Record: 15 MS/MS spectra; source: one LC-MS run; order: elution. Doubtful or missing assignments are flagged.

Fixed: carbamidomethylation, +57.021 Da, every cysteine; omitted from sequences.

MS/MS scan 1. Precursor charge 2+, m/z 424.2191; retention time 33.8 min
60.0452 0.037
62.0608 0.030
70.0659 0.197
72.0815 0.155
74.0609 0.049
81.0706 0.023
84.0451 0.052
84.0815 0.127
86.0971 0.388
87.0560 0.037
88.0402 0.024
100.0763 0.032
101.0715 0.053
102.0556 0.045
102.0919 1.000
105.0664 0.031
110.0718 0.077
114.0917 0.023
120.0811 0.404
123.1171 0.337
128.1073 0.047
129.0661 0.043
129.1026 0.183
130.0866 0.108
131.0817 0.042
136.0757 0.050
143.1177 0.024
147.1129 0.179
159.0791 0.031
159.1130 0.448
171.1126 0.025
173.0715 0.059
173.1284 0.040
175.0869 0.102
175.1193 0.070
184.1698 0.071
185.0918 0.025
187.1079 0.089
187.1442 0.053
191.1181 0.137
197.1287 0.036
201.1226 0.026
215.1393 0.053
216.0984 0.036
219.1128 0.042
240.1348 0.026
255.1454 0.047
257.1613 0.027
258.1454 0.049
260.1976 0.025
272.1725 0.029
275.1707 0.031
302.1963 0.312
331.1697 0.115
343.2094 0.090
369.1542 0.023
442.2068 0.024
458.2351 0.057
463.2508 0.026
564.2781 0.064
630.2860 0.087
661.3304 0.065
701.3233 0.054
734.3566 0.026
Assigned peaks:
| m/z | ion |
|---|---|
| 147.1129 | y1 +K |
| 275.1707 | y2 +Q |
| 564.2781 | y4 +SW(+15.99) |
| 661.3304 | y5 +P |
| 331.1697 | y5++ |
| 187.1079 | b2 +SV |
| 701.3233 | b6 |
| 129.1026 | y1-H2O |
| 130.0866 | y1-NH3 |
| 257.1613 | y2-H2O |
| 258.1454 | y2-NH3 |
| 60.0452 | a1 |
| 159.1130 | a2 |
| 70.0659 | imm(P) |
| 72.0815 | imm(V) |
| 84.0451 | imm(Q-NH3) |
| 84.0815 | imm(K-NH3) |
| 101.0715 | imm(Q) |
Match: SVPSW(+15.99)QK
ID confidence: possible

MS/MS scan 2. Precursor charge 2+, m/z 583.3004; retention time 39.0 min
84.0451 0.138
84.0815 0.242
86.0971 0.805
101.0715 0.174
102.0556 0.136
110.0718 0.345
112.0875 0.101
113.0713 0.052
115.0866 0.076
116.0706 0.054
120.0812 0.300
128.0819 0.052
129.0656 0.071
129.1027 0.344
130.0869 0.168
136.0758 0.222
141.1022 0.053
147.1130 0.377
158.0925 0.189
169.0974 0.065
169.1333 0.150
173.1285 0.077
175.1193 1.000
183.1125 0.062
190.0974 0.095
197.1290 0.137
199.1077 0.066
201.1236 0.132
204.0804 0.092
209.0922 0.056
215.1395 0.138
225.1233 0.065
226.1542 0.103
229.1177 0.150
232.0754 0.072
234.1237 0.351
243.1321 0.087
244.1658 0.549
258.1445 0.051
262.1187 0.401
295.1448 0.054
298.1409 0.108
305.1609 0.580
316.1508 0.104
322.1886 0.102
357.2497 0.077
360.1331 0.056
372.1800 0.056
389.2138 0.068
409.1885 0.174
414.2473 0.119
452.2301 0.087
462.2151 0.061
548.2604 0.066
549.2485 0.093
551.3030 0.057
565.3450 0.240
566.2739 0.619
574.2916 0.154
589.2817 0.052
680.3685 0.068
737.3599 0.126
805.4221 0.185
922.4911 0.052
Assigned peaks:
| m/z | ion |
|---|---|
| 147.1130 | y1 +K |
| 389.2138 | y3 +NQ |
| 574.2916 | y5 +GQ |
| 737.3599 | y6 +Y |
| 229.1177 | b2 +IN(+0.98) |
| 316.1508 | b3 +S |
| 129.1027 | y1-H2O |
| 130.0869 | y1-NH3 |
| 258.1445 | y2-NH3 |
| 298.1409 | b3-H2O |
| 201.1236 | a2 |
| 84.0451 | imm(Q-NH3) |
| 84.0815 | imm(K-NH3) |
| 86.0971 | imm(L/I) |
| 101.0715 | imm(Q) |
| 136.0758 | imm(Y) |
Match: IN(+0.98)SLYGQNQK
ID confidence: likely

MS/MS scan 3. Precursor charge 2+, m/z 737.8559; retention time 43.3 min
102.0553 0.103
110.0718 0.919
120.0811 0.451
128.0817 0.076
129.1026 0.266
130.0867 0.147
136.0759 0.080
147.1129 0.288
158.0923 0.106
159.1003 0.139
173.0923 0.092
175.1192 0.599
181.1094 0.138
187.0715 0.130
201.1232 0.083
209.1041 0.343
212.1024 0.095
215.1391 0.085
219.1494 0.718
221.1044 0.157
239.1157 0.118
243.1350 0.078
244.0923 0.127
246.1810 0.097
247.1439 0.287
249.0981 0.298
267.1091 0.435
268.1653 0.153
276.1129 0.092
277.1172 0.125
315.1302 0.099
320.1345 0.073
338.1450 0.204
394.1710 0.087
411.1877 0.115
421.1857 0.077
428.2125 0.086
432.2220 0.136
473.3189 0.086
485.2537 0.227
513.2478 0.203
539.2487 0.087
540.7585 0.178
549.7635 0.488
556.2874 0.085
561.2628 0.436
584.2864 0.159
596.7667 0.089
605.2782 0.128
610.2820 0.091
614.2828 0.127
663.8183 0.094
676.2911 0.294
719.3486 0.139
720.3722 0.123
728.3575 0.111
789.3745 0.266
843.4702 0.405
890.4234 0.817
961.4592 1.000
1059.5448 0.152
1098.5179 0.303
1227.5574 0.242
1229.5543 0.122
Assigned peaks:
| m/z | ion |
|---|---|
| 175.1192 | y1 +R |
| 432.2220 | y3 +QE |
| 561.2628 | y4 +E |
| 676.2911 | y5 +D |
| 789.3745 | y6 +L |
| 890.4234 | y7 +T |
| 961.4592 | y8 +A |
| 1098.5179 | y9 +H |
| 549.7635 | y9++ |
| 1227.5574 | y10 +E |
| 614.2828 | y10++ |
| 663.8183 | y11++ +V |
| 247.1439 | b2 +FV |
| 513.2478 | b4 +EH |
| 584.2864 | b5 +A |
| 158.0923 | y1-NH3 |
| 540.7585 | y9-H2O++ |
| 605.2782 | y10-H2O++ |
| 219.1494 | a2 |
| 485.2537 | a4 |
| 556.2874 | a5 |
| 173.0923 | int(AT) |
| 181.1094 | int(HA-CO) |
| 209.1041 | int(HA) |
| 215.1391 | int(TL) |
| 239.1157 | int(EH-CO) |
| 249.0981 | int(EH-H2O) |
| 267.1091 | int(EH) |
| 320.1345 | int(EHA-H2O) |
| 338.1450 | int(EHA) |
| 102.0553 | imm(E) |
| 110.0718 | imm(H) |
| 120.0811 | imm(F) |
Match: FVEHATLDEQER with an M+1 precursor
ID confidence: confident

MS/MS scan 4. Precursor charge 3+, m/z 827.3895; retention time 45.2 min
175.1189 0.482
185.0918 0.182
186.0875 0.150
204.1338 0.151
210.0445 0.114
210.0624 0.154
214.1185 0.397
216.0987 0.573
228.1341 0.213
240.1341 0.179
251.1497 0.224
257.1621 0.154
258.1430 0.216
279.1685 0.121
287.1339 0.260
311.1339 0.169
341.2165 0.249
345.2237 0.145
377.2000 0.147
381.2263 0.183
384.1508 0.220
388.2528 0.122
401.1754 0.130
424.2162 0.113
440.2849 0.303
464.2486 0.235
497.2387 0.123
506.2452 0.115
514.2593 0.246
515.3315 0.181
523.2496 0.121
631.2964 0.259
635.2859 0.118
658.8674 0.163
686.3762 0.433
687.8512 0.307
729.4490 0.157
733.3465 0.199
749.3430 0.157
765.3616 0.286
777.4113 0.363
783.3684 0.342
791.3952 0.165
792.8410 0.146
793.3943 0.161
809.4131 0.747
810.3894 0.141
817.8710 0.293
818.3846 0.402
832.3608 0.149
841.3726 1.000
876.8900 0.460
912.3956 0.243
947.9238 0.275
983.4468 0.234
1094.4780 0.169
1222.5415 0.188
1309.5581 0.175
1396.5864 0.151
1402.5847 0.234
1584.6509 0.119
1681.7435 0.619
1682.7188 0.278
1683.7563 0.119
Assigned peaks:
| m/z | ion |
|---|---|
| 377.2000 | y3 +TEK |
| 506.2452 | y4 +E |
| 635.2859 | y5 +E |
| 1094.4780 | y9 |
| 1222.5415 | y11 +GA |
| 1309.5581 | y12 +S |
| 1396.5864 | y13 +S |
| 792.8410 | y15++ +ST |
| 1681.7435 | y16 +P |
| 841.3726 | y16++ |
| 876.8900 | y17++ +A |
| 912.3956 | y18++ +A |
| 947.9238 | y19++ +A |
| 983.4468 | y20++ +A |
| 216.0987 | b2 +TN |
| 287.1339 | b3 +A |
| 401.1754 | b4 +N |
| 514.2593 | b5 +L |
| 258.1430 | y2-H2O |
| 832.3608 | y16-H2O++ |
| 384.1508 | b4-NH3 |
| 497.2387 | b5-NH3 |
| 214.1185 | int(AAA) |
| 240.1341 | int(AAP) |
Match: TNANLAAAAPSTSSGASKEDEETEK with an M+1 precursor
ID confidence: confident

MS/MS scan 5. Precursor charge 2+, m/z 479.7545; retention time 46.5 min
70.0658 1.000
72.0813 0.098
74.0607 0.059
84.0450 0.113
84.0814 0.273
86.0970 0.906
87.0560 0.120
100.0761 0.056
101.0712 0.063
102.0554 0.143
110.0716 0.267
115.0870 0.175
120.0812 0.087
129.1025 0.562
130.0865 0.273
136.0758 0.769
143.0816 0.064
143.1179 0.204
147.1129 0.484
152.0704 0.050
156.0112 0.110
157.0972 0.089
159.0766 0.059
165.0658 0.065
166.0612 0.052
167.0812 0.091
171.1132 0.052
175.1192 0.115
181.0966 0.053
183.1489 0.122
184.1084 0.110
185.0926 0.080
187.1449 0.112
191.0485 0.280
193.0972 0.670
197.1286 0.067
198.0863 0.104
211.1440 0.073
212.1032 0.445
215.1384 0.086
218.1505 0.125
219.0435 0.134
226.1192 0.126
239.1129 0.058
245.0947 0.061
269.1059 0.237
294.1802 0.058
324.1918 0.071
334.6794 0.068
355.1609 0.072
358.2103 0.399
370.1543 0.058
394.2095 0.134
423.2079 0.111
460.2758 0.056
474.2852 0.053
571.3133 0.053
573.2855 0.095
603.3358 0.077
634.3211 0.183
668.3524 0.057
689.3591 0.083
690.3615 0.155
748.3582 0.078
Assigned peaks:
| m/z | ion |
|---|---|
| 147.1129 | y1 +K |
| 358.2103 | y3 +PN |
| 634.3211 | y5 +P(+15.99)Y |
| 748.3582 | y6 +N |
| 423.2079 | y7++ +P |
| 211.1440 | b2 +LP |
| 129.1025 | y1-H2O |
| 130.0865 | y1-NH3 |
| 183.1489 | a2 |
| 70.0658 | imm(P) |
| 84.0814 | imm(K-NH3) |
| 86.0970 | imm(L/I) |
| 87.0560 | imm(N) |
| 136.0758 | imm(Y) |
Match: LPNP(+15.99)YPNK
ID confidence: likely

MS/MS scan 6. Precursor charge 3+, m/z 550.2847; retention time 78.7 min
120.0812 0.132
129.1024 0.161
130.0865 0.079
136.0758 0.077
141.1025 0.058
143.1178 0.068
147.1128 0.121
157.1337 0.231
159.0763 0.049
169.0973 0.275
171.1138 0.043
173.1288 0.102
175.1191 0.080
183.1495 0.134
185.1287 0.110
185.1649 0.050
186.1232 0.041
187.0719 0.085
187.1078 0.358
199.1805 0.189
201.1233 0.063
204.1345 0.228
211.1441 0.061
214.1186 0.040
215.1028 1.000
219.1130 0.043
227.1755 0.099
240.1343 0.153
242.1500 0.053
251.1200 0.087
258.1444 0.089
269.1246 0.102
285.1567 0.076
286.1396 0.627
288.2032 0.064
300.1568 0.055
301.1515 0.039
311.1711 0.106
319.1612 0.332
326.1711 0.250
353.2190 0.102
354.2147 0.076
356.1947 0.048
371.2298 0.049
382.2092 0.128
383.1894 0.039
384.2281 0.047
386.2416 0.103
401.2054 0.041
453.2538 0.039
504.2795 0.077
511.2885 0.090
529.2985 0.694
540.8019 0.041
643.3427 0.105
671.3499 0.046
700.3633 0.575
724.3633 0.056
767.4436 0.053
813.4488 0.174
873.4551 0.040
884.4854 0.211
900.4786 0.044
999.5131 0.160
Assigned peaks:
| m/z | ion |
|---|---|
| 175.1191 | y1 +R |
| 288.2032 | y2 +I |
| 504.2795 | y4 +SE |
| 900.4786 | y8 |
| 724.3633 | y13++ |
| 201.1233 | b2 +LS |
| 173.1288 | a2 |
Match: LSPPHSEPDAISEIR with an M+1 precursor
ID confidence: possible

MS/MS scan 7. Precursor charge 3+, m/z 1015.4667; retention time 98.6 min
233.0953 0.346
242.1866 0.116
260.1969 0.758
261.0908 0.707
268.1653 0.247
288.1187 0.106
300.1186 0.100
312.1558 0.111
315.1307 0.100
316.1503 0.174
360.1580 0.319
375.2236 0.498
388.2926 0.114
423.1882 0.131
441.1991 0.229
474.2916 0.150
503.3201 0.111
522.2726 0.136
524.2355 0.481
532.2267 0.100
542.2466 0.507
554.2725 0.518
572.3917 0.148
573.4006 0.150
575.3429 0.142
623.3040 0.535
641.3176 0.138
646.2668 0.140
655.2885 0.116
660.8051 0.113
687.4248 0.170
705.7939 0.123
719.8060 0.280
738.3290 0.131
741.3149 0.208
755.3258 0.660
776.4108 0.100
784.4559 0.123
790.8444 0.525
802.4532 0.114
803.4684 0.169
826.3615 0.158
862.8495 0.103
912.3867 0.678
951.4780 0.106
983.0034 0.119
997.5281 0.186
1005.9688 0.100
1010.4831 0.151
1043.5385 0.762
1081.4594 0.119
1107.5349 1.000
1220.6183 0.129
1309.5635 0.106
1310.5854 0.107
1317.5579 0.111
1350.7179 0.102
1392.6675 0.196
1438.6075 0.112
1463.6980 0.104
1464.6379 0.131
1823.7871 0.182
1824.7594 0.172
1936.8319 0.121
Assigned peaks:
| m/z | ion |
|---|---|
| 388.2926 | y3 +LKK |
| 503.3201 | y4 +D |
| 776.4108 | y7 +SAD |
| 1010.4831 | y9 +SM(+15.99) |
| 1107.5349 | y10 +P |
| 554.2725 | y10++ |
| 1220.6183 | y11 +I |
| 1392.6675 | y13 +GD |
| 1463.6980 | y14 +A |
| 1081.4594 | b9 |
| 1309.5635 | b11 +LD |
| 655.2885 | b11++ |
| 1438.6075 | b12 +E |
| 719.8060 | b12++ |
| 755.3258 | b13++ +A |
| 790.8444 | b14++ +A |
| 826.3615 | b15++ +A |
| 912.3867 | b17++ +GD |
| 1043.5385 | y10-CH4SO |
| 522.2726 | y10-CH4SO++ |
| 532.2267 | b9-H2O++ |
| 315.1307 | int(AAGD) |
Match: VCVFGDQ(+0.98)HHLDEAAAGDIPSM(+15.99)SADDLKK with an M+1 precursor
ID confidence: probable

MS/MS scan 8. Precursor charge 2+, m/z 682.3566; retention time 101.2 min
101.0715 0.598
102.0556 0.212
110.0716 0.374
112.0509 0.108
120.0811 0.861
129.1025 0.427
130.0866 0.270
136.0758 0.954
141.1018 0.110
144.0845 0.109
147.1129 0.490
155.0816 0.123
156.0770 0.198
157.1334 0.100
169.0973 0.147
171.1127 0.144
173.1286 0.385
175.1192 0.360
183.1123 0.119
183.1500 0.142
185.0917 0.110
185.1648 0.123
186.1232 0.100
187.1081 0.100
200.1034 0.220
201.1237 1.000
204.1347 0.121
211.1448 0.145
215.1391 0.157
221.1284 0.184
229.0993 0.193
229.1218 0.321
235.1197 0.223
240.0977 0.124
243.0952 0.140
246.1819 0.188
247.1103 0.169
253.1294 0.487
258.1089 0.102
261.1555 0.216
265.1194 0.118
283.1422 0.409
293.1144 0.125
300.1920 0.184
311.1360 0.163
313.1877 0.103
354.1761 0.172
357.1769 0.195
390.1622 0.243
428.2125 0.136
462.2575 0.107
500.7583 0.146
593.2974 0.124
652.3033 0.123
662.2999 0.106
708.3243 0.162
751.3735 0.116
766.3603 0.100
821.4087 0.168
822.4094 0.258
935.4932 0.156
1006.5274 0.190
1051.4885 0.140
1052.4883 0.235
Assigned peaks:
| m/z | ion |
|---|---|
| 147.1129 | y1 +K |
| 246.1819 | y2 +V |
| 462.2575 | y4 +SE |
| 593.2974 | y5 +M |
| 708.3243 | y6 +D |
| 821.4087 | y7 +L |
| 229.1218 | b2 +VE |
| 357.1769 | b3 +Q |
| 428.2125 | b4 +A |
| 129.1025 | y1-H2O |
| 130.0866 | y1-NH3 |
| 201.1237 | a2 |
| 313.1877 | int(QAI) |
| 101.0715 | imm(Q) |
| 102.0556 | imm(E) |
| 822.4094 | y7 isotope |
Match: VEQAILDMSEVK with an M+2 precursor
ID confidence: confident

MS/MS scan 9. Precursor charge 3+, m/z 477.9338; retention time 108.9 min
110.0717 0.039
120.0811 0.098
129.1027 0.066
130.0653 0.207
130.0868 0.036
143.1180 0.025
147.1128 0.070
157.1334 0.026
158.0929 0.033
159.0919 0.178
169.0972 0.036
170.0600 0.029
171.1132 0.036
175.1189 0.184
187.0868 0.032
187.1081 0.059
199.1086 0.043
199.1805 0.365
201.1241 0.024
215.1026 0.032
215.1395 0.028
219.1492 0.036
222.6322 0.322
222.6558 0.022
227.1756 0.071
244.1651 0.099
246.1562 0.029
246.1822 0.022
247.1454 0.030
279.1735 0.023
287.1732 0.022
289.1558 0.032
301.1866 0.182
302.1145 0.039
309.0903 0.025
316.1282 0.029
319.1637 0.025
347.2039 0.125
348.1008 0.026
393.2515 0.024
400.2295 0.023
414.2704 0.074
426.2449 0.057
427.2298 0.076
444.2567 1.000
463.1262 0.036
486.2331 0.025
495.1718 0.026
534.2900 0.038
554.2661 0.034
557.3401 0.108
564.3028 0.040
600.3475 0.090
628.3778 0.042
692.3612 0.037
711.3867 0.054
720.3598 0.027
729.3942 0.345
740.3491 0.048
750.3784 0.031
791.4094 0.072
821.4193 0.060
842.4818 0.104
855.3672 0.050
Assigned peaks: nothing assigned
Match: no confident match

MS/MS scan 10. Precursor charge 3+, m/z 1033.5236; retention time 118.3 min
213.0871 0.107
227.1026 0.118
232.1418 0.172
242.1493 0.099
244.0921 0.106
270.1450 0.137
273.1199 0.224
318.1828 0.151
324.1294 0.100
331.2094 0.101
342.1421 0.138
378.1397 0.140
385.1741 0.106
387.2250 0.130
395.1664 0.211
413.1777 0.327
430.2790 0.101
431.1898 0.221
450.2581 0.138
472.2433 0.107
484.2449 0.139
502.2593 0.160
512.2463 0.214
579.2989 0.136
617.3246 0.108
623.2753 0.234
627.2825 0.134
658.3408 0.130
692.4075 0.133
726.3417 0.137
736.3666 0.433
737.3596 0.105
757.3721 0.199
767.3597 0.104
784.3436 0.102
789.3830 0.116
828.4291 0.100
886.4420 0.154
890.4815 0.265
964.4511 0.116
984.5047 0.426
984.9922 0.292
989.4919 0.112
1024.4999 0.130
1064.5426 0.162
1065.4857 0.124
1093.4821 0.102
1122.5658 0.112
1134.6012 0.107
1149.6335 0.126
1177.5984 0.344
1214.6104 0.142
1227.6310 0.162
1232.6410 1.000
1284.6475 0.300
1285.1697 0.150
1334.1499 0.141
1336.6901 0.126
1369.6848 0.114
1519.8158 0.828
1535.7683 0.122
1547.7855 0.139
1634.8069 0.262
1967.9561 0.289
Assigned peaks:
| m/z | ion |
|---|---|
| 450.2581 | y4 |
| 579.2989 | y5 +E |
| 890.4815 | y8 +PTI |
| 1064.5426 | y10 +SS |
| 1232.6410 | y12 +PA |
| 1547.7855 | y15 +SDI |
| 1634.8069 | y16 +S |
| 886.4420 | y17++ +H |
| 1967.9561 | y19 +PV |
| 984.5047 | y19++ |
| 1177.5984 | y23++ |
| 1284.6475 | y25++ +DV |
| 1369.6848 | y27++ +AV |
| 273.1199 | b4 |
| 431.1898 | b6 +SA |
| 1227.6310 | b14 |
| 1214.6104 | y12-H2O |
| 342.1421 | b5-H2O |
| 413.1777 | b6-H2O |
| 512.2463 | b7-H2O |
| 627.2825 | b8-H2O |
| 726.3417 | b9-H2O |
| 387.2250 | int(VSTV) |
| 623.2753 | int(PVHSSD) |
Match: SAGGSAVDVSTVVPVHSSDIPASSPTIETTTK with an M+1 precursor
ID confidence: probable

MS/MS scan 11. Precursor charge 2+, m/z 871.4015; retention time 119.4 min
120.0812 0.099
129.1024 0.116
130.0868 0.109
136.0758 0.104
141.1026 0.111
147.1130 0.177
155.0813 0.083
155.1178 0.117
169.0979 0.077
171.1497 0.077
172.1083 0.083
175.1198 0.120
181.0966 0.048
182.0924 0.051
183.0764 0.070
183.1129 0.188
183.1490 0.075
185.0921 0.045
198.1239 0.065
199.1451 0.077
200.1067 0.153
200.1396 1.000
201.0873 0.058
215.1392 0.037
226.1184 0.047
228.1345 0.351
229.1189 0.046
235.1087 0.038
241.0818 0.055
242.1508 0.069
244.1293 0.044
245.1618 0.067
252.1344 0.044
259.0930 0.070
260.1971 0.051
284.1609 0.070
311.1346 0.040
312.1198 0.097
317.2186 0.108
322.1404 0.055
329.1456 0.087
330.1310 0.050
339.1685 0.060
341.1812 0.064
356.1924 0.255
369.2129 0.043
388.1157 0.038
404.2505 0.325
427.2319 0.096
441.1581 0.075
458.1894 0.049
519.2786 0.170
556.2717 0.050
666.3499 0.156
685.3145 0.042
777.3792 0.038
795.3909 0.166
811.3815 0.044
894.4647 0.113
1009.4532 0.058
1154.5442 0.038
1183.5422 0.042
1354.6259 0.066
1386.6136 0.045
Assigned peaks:
| m/z | ion |
|---|---|
| 147.1130 | y1 +K |
| 260.1971 | y2 +I |
| 317.2186 | y3 +G |
| 404.2505 | y4 +S |
| 519.2786 | y5 +D |
| 666.3499 | y6 +F |
| 795.3909 | y7 +E |
| 894.4647 | y8 +V |
| 1386.6136 | y12 |
| 228.1345 | b2 +NI |
| 356.1924 | b3 +Q |
| 427.2319 | b4 +A |
| 556.2717 | b5 +E |
| 685.3145 | b6 +E |
| 129.1024 | y1-H2O |
| 130.0868 | y1-NH3 |
| 777.3792 | y7-H2O |
| 339.1685 | b3-NH3 |
| 200.1396 | a2 |
| 183.0764 | int(AE-H2O) |
| 201.0873 | int(AE) |
| 229.1189 | int(VE) |
| 241.0818 | int(EE-H2O) |
| 242.1508 | int(IQ) |
| 259.0930 | int(EE) |
| 311.1346 | int(QAE-H2O) |
| 312.1198 | int(AEE-H2O) |
| 329.1456 | int(QAE) |
| 330.1310 | int(AEE) |
| 458.1894 | int(QAEE) |
| 120.0812 | imm(F) |
Match: NIQAEEM(+31.99)VEFDSGIK
ID confidence: probable

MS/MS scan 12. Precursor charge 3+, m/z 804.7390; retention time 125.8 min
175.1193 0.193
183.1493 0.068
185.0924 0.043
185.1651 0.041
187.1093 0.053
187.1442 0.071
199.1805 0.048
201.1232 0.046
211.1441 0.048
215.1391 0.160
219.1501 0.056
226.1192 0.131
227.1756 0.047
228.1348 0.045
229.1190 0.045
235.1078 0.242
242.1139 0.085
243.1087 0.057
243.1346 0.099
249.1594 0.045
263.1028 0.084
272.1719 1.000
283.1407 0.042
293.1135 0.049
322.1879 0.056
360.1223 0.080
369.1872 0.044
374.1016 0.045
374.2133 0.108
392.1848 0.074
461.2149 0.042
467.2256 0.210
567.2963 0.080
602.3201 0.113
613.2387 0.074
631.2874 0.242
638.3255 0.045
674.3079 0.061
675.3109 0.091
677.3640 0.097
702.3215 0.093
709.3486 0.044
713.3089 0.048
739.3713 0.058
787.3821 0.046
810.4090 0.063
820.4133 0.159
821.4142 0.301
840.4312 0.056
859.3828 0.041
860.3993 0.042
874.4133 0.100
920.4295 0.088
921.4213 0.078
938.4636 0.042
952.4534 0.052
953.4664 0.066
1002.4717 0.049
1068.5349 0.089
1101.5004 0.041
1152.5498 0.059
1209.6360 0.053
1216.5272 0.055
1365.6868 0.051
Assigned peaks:
| m/z | ion |
|---|---|
| 175.1193 | y1 +R |
| 272.1719 | y2 +P |
| 631.2874 | y5 +PM(+15.99)D |
| 702.3215 | y6 +A |
| 874.4133 | y8 +AT |
| 1002.4717 | y9 +Q |
| 243.1346 | b2 +IE |
| 709.3486 | b7 |
| 369.1872 | y3-H2O |
| 638.3255 | y6-CH4SO |
| 739.3713 | y7-CH4SO |
| 810.4090 | y8-CH4SO |
| 215.1391 | a2 |
| 242.1139 | int(PGS) |
| 360.1223 | int(PM(+15.99)D) |
| 392.1848 | int(YLD) |
| 467.2256 | int(PGSPQ) |
| 602.3201 | int(PIYLD) |
Match: IEPGSPQPIYLDVQATAPM(+15.99)DPR with an M+1 precursor
ID confidence: likely
Could also be: IEPGSPQPIYLDVQATAP(+15.99)MDPR with an M+1 precursor - unlikely

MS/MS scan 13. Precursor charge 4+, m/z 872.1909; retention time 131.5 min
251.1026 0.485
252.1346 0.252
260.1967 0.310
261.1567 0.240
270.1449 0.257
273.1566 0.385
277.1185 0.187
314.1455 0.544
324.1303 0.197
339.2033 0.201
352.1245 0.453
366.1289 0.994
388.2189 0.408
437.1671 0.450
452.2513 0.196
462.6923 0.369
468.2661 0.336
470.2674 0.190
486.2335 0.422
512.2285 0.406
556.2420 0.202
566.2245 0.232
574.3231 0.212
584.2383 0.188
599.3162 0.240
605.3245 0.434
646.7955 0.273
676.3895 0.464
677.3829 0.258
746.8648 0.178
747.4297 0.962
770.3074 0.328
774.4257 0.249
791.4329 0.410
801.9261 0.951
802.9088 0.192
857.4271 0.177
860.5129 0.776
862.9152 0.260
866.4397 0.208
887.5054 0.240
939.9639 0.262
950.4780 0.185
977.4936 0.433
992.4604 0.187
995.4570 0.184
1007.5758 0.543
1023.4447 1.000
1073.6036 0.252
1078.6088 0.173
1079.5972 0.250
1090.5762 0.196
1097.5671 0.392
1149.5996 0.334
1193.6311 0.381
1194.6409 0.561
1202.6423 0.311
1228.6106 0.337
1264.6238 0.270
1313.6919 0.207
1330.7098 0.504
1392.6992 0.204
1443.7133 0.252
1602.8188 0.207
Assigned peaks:
| m/z | ion |
|---|---|
| 468.2661 | y4 |
| 605.3245 | y5 +H |
| 791.4329 | y7 +SV |
| 1149.5996 | y11 |
| 1264.6238 | y12 +D |
| 1392.6992 | y13 +Q |
| 1602.8188 | y15 +PL |
| 801.9261 | y15++ |
| 866.4397 | y16++ +E |
| 939.9639 | y17++ +F |
| 770.3074 | b6 |
| 462.6923 | b8++ +PG |
| 1023.4447 | b9 +V |
| 512.2285 | b9++ |
| 646.7955 | b12++ +PTA |
| 746.8648 | b14++ +LS |
| 857.4271 | y16-H2O++ |
| 251.1026 | b4-H2O++ |
| 995.4570 | a9 |
| 252.1346 | int(PTA-H2O) |
| 270.1449 | int(PTA) |
| 339.2033 | int(PLQ) |
| 452.2513 | int(PGVPT) |
Match: MHSYHNPGVPTALSIFEPLQDGSTISVHGHVR with an M+2 precursor
ID confidence: probable

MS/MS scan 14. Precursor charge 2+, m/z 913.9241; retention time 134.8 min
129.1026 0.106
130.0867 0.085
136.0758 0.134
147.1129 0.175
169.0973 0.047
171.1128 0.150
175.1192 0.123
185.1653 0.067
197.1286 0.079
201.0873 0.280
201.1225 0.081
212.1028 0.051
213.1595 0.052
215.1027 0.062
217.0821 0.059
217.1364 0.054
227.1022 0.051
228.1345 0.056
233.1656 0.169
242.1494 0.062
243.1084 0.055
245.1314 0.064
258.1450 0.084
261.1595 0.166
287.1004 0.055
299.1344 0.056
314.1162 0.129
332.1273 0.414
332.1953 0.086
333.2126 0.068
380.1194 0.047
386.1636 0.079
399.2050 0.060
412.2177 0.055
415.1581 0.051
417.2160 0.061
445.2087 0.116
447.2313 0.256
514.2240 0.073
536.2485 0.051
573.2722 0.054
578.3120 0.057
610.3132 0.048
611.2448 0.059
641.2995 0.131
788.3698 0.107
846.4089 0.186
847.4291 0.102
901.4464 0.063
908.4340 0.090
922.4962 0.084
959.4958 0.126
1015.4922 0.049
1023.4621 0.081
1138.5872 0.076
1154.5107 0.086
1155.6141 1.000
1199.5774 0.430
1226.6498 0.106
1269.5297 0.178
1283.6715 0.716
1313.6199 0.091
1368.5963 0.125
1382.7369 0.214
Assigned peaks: nothing assigned
Match: no confident match

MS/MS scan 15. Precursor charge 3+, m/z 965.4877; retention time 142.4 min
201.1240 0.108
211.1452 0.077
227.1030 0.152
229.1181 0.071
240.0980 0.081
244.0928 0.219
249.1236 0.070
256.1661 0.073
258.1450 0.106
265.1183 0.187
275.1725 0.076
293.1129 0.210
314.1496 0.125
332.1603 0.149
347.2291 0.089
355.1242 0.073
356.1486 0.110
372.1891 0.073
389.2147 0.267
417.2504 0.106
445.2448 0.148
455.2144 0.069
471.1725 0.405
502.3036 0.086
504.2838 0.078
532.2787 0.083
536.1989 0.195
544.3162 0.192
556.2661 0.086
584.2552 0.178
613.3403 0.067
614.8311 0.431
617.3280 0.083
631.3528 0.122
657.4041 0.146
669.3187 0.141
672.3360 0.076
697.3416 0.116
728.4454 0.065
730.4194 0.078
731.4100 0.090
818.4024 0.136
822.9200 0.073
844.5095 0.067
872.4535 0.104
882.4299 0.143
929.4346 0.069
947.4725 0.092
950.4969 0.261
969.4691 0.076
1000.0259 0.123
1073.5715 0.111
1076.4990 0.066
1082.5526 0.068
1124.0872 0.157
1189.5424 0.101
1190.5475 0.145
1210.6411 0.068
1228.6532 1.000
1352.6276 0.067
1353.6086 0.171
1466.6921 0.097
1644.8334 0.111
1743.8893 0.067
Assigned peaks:
| m/z | ion |
|---|---|
| 275.1725 | y2 +QK |
| 389.2147 | y3 +N |
| 502.3036 | y4 +I |
| 617.3280 | y5 +D |
| 818.4024 | y7 +SN |
| 1189.5424 | y10 +NEQ |
| 1352.6276 | y11 +Y |
| 631.3528 | b6 |
| 730.4194 | b7 +V |
| 258.1450 | y2-NH3 |
| 372.1891 | y3-NH3 |
| 929.4346 | y8-NH3 |
| 613.3403 | b6-H2O |
| 256.1661 | a3 |
| 1190.5475 | y10 isotope |
Match: VSPSFIVLPEEDILYNEQSNDINQK with an M+3 precursor
ID confidence: possible
Could also be: VSPSFIVLPEEDILYNEQ(+0.98)SNDINQK with an M+2 precursor - unlikely; VSPSFIVLPEEDILYN(+0.98)EQSNDINQK with an M+2 precursor - unlikely

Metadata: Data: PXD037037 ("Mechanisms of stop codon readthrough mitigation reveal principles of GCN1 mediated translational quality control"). Species in the dataset: Caenorhabditis elegans and Homo sapiens. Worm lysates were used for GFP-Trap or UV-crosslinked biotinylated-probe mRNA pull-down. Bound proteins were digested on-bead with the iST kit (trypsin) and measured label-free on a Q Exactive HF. The protein sample was treated with trypsin for digestion. Tandem mass spectra were obtained on Q Exactive HF by means of HCD fragmentation.